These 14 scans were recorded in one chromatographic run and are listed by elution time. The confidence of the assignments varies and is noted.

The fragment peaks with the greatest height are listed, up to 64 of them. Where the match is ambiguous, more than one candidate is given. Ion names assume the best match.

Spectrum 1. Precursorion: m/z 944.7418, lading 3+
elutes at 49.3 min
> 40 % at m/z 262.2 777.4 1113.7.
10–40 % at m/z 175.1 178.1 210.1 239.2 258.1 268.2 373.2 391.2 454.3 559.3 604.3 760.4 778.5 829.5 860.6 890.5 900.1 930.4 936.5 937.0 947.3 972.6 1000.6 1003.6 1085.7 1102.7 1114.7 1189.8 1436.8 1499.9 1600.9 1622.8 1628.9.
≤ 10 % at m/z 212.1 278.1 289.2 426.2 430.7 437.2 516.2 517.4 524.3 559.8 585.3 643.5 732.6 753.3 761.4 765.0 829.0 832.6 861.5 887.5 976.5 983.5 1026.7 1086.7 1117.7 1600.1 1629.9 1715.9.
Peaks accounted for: 278.1 is y2, 604.3 is y5, 976.5 is y8, 1715.9 is y15, 732.6 is b6, 860.6 is b8, 430.7 is b8²⁺, 1117.7 is b10, 559.3 is b10²⁺, 643.5 is b12²⁺, 829.0 is b15²⁺, 239.2 is b2-NH3, 832.6 is a8, 861.5 is b8+i
Candidate: VRPANH(+57.02)GAPC(+57.02)PALEEEAPC(+57.02)DPDNC(+57.02)V [0.30]; else (+57.02)-VRPANHGAPC(+57.02)PALEEEAPC(+57.02)DPDNC(+57.02)V [0.05]; else anything else [0.65]

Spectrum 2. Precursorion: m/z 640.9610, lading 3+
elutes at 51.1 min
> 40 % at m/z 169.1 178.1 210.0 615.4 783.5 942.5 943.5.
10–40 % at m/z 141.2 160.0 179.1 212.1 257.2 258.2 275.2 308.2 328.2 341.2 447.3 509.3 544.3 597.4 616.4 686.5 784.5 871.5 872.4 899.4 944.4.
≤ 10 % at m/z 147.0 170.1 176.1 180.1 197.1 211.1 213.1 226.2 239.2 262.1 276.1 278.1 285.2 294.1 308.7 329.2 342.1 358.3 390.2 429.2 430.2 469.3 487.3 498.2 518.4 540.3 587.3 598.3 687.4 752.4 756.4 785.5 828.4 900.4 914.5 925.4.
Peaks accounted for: 275.2 is y2, 390.2 is y3, 447.3 is y4, 518.4 is y5, 615.4 is y6, 308.2 is y6²⁺, 686.5 is y7, 783.5 is y8, 328.2 is b2, 540.3 is b4, 756.4 is b6, 871.5 is b7, 942.5 is b8, 257.2 is y2-H2O, 258.2 is y2-NH3, 429.2 is y4-H2O, 597.4 is y6-H2O, 914.5 is a8, 616.4 is y6+i, 687.4 is y7+i, 784.5 is y8+i, 872.4 is b7+i, 943.5 is b8+i
Candidate: (+43.01)-FHPDTDDAPVPAPAGDQK [0.85]; else anything else [0.15]

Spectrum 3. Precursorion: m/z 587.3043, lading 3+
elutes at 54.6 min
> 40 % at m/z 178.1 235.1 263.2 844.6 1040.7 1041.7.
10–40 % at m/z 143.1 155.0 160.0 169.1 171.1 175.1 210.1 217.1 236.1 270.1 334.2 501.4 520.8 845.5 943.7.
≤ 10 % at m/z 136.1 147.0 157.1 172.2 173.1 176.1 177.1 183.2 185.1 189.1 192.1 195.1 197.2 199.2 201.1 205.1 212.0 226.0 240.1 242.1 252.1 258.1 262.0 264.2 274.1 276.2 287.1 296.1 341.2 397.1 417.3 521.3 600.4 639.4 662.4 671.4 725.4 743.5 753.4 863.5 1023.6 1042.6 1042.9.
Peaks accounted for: 175.1 is y1, 743.5 is y6, 844.6 is y7, 943.7 is y8, 1040.7 is y9, 520.8 is y9²⁺, 263.2 is b2, 334.2 is b3, 639.4 is y5-NH3, 725.4 is y6-H2O, 235.1 is a2, 845.5 is y7+i, 1041.7 is y9+i
Candidate: DFAVSTVPVTSSSH(+57.02)LR [0.70]; else anything else [0.30]

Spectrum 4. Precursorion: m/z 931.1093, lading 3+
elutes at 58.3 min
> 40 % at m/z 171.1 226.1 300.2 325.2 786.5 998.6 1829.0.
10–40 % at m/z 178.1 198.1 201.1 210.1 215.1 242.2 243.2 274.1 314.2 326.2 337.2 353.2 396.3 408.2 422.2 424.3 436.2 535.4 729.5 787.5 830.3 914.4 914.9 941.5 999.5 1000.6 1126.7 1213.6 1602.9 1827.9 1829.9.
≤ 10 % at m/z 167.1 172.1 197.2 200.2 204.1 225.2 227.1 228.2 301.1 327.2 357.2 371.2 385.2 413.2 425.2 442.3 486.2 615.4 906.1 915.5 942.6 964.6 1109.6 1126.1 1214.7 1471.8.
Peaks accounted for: 422.2 is y3, 535.4 is y4, 729.5 is y5, 786.5 is y6, 998.6 is y8, 1213.6 is y10, 1471.8 is y12, 1602.9 is y13, 1827.9 is y15, 914.4 is y15²⁺, 1126.1 is y19²⁺, 171.1 is b2, 300.2 is b3, 413.2 is b4, 442.3 is y7-H2O²⁺, 1109.6 is y9-NH3, 396.3 is b4-NH3, 787.5 is y6+i, 999.5 is y8+i, 1214.7 is y10+i, 1829.0 is y15+i
Candidate: VAELQPQVVPQMEESQPDGH(+57.02)LC(+57.02)SR [0.70]; else anything else [0.30]

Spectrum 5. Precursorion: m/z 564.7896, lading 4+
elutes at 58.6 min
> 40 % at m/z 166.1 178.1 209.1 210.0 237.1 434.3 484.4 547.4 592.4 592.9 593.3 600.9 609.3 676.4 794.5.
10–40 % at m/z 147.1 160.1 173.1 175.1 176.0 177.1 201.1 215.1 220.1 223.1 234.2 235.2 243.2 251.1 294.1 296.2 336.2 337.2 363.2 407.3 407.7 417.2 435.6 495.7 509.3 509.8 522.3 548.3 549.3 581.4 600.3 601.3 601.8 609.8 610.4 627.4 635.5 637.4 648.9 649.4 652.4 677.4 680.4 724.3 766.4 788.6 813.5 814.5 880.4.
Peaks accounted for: 175.1 is y1, 363.2 is y3, 434.3 is y4, 547.4 is y5, 676.4 is y6, 813.5 is y7, 237.1 is b2, 336.2 is b3, 522.3 is b4, 637.4 is b5, 766.4 is b6, 880.4 is b7, 509.3 is b8²⁺, 609.3 is b10²⁺, 417.2 is y4-NH3, 209.1 is a2, 548.3 is y5+i, 677.4 is y6+i, 814.5 is y7+i
Candidate: VHVE(+57.02)DENHISLLHELASTR [0.50]; else VHVED(+57.02)ENHISLLHELASTR [0.10]; else anything else [0.40]

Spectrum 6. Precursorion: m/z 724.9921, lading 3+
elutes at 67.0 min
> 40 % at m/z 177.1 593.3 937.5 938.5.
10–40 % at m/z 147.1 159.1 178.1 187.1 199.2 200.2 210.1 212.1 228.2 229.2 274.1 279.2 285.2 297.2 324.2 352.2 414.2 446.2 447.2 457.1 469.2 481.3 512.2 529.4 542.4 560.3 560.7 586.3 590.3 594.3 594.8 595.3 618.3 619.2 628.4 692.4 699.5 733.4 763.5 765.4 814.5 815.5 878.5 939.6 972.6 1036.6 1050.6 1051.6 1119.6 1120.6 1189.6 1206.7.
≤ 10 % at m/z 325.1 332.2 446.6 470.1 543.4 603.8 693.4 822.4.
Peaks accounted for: 147.1 is y1, 332.2 is y3, 446.2 is y4, 593.3 is y5, 297.2 is y5²⁺, 692.4 is y6, 763.5 is y7, 878.5 is y8, 1036.6 is y10, 352.2 is b2, 481.3 is b3, 618.3 is b4, 765.4 is b5, 822.4 is b6, 937.5 is b7, 469.2 is b7²⁺, 1050.6 is b8, 603.8 is b10-H2O²⁺, 177.1 is a1, 324.2 is a2, 590.3 is a4, 594.3 is y5+i, 619.2 is b4+i, 693.4 is y6+i, 938.5 is b7+i, 1051.6 is b8+i
Candidate: (+57.02)-FFEHFGDLSSADAVM(+15.99)NNAK [0.70]; else anything else [0.30]

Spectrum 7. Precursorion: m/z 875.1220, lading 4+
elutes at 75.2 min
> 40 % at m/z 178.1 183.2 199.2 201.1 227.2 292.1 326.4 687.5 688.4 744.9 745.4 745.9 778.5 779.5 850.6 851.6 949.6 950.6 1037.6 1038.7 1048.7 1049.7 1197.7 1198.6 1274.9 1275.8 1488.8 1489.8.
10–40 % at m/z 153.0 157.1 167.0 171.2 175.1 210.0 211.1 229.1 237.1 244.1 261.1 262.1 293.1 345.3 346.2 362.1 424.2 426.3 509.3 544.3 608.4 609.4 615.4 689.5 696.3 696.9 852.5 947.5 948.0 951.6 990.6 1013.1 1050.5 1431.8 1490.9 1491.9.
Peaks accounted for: 175.1 is y1, 346.2 is y3, 509.3 is y4, 608.4 is y5, 778.5 is y7, 1037.6 is y10, 1197.7 is y11, 696.3 is y12²⁺, 1488.8 is y13, 744.9 is y13²⁺, 947.5 is y16²⁺, 1013.1 is y17²⁺, 229.1 is b2, 157.1 is y1-H2O, 201.1 is a2, 1198.6 is y11+i
Candidate: EVEC(+57.02)TTYSEIC(+57.02)TMEYIPH(+57.02)C(+57.02)GSDGIVYGNR [0.35]; else anything else [0.65]

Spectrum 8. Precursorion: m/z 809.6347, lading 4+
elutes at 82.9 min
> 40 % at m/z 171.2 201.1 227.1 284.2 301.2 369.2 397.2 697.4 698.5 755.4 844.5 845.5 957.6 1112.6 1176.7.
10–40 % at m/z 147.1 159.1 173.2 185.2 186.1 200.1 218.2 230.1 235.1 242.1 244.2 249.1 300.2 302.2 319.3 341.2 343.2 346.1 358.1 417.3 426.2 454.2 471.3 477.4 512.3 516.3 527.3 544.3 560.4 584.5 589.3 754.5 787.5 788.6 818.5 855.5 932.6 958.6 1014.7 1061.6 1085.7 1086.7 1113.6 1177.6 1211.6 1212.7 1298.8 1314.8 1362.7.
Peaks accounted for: 147.1 is y1, 218.2 is y2, 319.3 is y3, 477.4 is y5, 818.5 is y8, 932.6 is y9, 1061.6 is y10, 1176.7 is y11, 1362.7 is y13, 755.4 is y14²⁺, 186.1 is b1, 301.2 is b2, 527.3 is b4, 584.5 is b5, 697.4 is b6, 844.5 is b7, 957.6 is b8, 1085.7 is b9, 1314.8 is b11, 284.2 is b2-NH3, 698.5 is b6+i, 845.5 is b7+i, 958.6 is b8+i, 1177.6 is y11+i
Candidate: (+57.02)-KDPEGLFLQDNIVAEFSVDENGHM(+15.99)SATAK [0.60]; else K(+57.02)DPEGLFLQDNIVAEFSVDENGHM(+15.99)SATAK [0.15]; else KDPE(+57.02)GLFLQDNIVAEFSVDENGHM(+15.99)SATAK [0.10]; else anything else [0.15]

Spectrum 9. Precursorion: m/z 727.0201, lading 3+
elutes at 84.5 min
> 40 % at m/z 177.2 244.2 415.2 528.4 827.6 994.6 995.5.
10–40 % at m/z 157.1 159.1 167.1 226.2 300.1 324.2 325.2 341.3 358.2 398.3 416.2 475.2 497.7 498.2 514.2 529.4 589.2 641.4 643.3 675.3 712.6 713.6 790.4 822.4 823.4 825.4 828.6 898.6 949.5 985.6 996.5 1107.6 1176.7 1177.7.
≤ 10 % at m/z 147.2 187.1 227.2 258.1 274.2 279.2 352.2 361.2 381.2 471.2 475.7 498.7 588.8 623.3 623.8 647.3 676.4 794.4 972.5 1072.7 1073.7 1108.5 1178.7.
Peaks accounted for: 147.2 is y1, 361.2 is y3, 675.3 is y5, 822.4 is y6, 712.6 is b6, 827.6 is b7, 623.3 is b11²⁺, 159.1 is imm W, 676.4 is y5+i, 713.6 is b6+i, 823.4 is y6+i, 828.6 is b7+i
Candidate: INQGWLDSSRSLM(+15.99)E(+57.02)QDVK [0.30]; else INQGWLDSSRSLM(+15.99)EQD(+57.02)VK [0.05]; else anything else [0.65]

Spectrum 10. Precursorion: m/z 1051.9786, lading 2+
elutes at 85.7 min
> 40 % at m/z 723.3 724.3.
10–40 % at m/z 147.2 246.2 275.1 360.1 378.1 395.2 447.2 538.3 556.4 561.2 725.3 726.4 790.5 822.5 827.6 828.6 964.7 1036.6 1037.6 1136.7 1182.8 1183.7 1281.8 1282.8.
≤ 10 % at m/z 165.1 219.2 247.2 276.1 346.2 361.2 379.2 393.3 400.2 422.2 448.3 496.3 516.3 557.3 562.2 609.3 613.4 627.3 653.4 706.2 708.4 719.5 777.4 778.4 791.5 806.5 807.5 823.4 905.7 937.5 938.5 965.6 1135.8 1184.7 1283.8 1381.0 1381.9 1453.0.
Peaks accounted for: 147.2 is y1, 246.2 is y2, 393.3 is y3, 556.4 is y4, 827.6 is y7, 964.7 is y8, 1182.8 is y10, 1281.8 is y11, 1381.0 is y12, 395.2 is b3, 723.3 is b6, 822.5 is b7, 706.2 is b6-NH3, 538.3 is b4-NH3 or y4-H2O, 724.3 is b6+i, 965.6 is y8+i, 1282.8 is y11+i
Candidate: C(+57.02)SFC(+57.02)N(-17.03)AVVMSHGTLYFVK [0.40]; else anything else [0.60]

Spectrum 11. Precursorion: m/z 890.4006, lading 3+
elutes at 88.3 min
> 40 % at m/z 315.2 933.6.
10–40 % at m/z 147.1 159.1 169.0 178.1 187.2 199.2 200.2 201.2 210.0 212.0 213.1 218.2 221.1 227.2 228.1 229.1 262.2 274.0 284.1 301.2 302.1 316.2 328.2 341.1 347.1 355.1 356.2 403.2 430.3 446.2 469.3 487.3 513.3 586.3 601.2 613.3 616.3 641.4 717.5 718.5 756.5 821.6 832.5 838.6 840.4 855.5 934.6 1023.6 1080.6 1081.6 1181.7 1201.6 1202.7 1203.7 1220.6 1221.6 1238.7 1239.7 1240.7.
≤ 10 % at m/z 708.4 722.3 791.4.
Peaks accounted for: 147.1 is y1, 218.2 is y2, 315.2 is y3, 487.3 is y4, 616.3 is y5, 717.5 is y6, 832.5 is y7, 933.6 is y8, 1080.6 is y9, 1181.7 is y10, 1238.7 is y11, 227.2 is b2, 341.1 is b3, 641.4 is b5, 756.5 is b6, 855.5 is b7, 1201.6 is b10, 469.3 is y4-H2O, 838.6 is b7-NH3, 199.2 is a2, 159.1 is imm W, 934.6 is y8+i, 1081.6 is y9+i, 1202.7 is b10+i, 1239.7 is y11+i
Candidate: LLNNWDVC(+57.02)ADMVGTFTDTED(+57.02)PAK [0.50]; else LLNNWDVC(+57.02)ADMVGTFTDTE(+57.02)DPAK [0.20]; else anything else [0.30]

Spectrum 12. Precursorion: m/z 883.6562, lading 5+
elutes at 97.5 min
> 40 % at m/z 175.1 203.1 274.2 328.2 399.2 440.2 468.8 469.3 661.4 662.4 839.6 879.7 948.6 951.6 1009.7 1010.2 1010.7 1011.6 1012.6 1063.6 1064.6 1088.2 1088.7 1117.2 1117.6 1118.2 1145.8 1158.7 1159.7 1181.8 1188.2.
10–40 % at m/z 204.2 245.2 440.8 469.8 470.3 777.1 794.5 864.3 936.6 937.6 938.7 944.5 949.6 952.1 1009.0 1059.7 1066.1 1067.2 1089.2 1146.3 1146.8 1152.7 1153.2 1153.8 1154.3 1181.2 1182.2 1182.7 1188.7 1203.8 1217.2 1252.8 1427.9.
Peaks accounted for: 839.6 is y6, 936.6 is y7, 1203.8 is y10, 1088.2 is y18²⁺, 1145.8 is y19²⁺, 1181.2 is y20²⁺, 944.5 is y25³⁺, 203.1 is b2, 274.2 is b3, 175.1 is y1 or a2, 468.8 is b9²⁺ or y7²⁺, 937.6 is y7+i
Candidate: AMAVLTDHPYASLTLPDDAAADC(+57.02)LFLRPGQPGLPPFLLH(+57.02)R [0.25]; else anything else [0.75]

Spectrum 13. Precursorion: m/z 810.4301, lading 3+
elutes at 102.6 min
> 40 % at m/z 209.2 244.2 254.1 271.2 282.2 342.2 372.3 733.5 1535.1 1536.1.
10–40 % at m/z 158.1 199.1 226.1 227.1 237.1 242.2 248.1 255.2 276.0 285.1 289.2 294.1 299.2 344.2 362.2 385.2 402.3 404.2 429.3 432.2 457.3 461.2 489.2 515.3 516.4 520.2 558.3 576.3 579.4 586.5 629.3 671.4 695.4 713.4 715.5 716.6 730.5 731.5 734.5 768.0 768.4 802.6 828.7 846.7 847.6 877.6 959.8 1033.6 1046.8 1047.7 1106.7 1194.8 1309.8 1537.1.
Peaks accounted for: 244.2 is y2, 372.3 is y3, 586.5 is y5, 733.5 is y6, 846.7 is y7, 959.8 is y8, 1046.8 is y9, 1535.1 is y13, 768.0 is y13²⁺, 299.2 is b2, 226.1 is y2-H2O, 715.5 is y6-H2O, 282.2 is b2-NH3, 429.3 is b3-NH3, 515.3 is b4-H2O, 629.3 is b6-H2O, 730.5 is b7-H2O, 877.6 is b8-H2O, 158.1 is a1, 271.2 is a2, 716.6 is y6-H2O+i, 734.5 is y6+i, 847.6 is y7+i, 1536.1 is y13+i
Candidate: (+57.02)-QLFSGGTFPEDFSILFTIKPK [0.30]; else anything else [0.70]

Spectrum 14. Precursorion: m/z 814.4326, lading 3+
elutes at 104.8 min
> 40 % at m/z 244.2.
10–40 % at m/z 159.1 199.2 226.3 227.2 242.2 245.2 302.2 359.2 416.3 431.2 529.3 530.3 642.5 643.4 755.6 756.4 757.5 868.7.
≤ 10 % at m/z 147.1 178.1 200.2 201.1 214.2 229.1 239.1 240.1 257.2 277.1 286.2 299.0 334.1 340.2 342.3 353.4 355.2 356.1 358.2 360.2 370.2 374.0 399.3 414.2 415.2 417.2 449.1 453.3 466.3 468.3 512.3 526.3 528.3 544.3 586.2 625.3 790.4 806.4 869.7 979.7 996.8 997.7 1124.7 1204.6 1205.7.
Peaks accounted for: 147.1 is y1, 244.2 is y2, 359.2 is y3, 416.3 is y4, 529.3 is y5, 642.5 is y6, 755.6 is y7, 868.7 is y8, 996.8 is y9, 1124.7 is y10, 399.3 is b3, 528.3 is b4, 1204.6 is b10, 226.3 is y2-H2O, 227.2 is y2-NH3, 342.3 is y3-NH3, 512.3 is y5-NH3, 625.3 is y6-NH3, 979.7 is y9-NH3, 417.2 is y4+i, 869.7 is y8+i, 1205.7 is b10+i
Candidate: (+57.02)-ILDEEVFEGDIQQLLIIGDPK [0.35]; else ILDE(+57.02)EVFEGDIQQLLIIGDPK [0.15]; else ILD(+57.02)EEVFEGDIQQLLIIGDPK [0.10]; else ILDEE(+57.02)VFEGDIQQLLIIGDPK [0.05]; else anything else [0.35]

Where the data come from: Proteins were subjected to digestion with trypsin. Fragmentation technique: HCD. Fragment tolerance: 0.5 m/z.